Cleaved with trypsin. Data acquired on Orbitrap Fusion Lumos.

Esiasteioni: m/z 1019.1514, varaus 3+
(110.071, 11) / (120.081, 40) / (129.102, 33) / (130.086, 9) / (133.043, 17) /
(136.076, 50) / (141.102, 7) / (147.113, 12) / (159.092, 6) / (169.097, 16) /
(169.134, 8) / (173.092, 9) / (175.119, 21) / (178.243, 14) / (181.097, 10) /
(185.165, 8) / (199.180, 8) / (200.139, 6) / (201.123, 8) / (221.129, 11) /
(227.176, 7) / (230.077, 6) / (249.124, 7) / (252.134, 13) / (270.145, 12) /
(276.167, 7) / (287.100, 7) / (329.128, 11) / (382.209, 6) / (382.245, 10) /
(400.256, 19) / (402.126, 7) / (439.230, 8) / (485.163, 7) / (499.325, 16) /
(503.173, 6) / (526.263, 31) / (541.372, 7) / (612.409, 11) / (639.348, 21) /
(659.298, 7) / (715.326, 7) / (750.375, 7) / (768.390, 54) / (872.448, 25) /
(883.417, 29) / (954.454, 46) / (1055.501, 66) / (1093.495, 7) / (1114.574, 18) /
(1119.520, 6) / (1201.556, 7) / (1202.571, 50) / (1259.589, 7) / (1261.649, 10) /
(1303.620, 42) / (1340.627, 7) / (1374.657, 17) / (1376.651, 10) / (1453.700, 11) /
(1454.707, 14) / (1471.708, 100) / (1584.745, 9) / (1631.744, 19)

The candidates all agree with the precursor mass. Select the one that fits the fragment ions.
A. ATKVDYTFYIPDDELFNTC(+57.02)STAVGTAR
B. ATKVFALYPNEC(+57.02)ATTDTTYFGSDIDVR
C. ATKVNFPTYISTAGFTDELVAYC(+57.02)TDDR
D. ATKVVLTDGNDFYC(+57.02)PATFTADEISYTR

The answer is D, ATKVVLTDGNDFYC(+57.02)PATFTADEISYTR. b and y ions matched: 3 for A, 3 for B, 3 for C and 21 for D.

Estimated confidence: 0.99
Fragment matches:
120.081: immonium F
133.043: immonium C(cam)
136.076: immonium Y
141.102: PA-CO internal
169.097: PA internal
173.092: b2
175.119: y1
201.123: IS internal
221.129: TF-CO internal
230.077: ND internal
249.124: TF internal
252.134: PAT-H2O internal
270.145: PAT internal
276.167: y2
287.100: DGN internal
329.128: C(+57.02)PA internal
382.245: b4-H2O
400.256: b4
402.126: DGND internal
439.230: y3
499.325: b5
526.263: y4
612.409: b6
639.348: y5
750.375: y6-H2O
768.390: y6
883.417: y7
954.454: y8
1055.501: y9
1114.574: b11
1202.571: y10
1261.649: b12
1303.620: y11
1374.657: y12
1453.700: y13-H2O
1454.707: y13-H2O M+1
1471.708: y13
1584.745: b14
1631.744: y14